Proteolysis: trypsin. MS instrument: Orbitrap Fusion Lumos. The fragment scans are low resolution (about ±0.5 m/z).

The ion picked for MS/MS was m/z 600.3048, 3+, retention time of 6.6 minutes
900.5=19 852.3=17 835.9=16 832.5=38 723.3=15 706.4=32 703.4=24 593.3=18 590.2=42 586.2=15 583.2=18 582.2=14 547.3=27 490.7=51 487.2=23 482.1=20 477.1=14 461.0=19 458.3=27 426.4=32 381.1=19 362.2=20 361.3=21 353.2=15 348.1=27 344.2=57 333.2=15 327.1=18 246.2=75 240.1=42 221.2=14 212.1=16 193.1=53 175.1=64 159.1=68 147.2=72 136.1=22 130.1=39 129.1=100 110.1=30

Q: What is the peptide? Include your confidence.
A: KEEAAGHEQILTMDVK (almost certain)

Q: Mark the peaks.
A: 147.2 is y1, 246.2 is y2, 361.3 is y3, 593.3 is y5, 706.4 is y6, 835.9 is y15^2, 458.3 is b4, 586.2 is b6, 723.3 is b7, 852.3 is b8, 490.7 is b9^2, 547.3 is b10^2, 129.1 is y1-H2O, 344.2 is y3-NH3, 240.1 is b2-H2O, 110.1 is imm H

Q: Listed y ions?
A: y1, y2, y3, y5, y6 and y15.

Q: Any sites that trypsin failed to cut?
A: 1: after K1.

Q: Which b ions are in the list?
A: b4, b6, b7, b8, b9 and b10.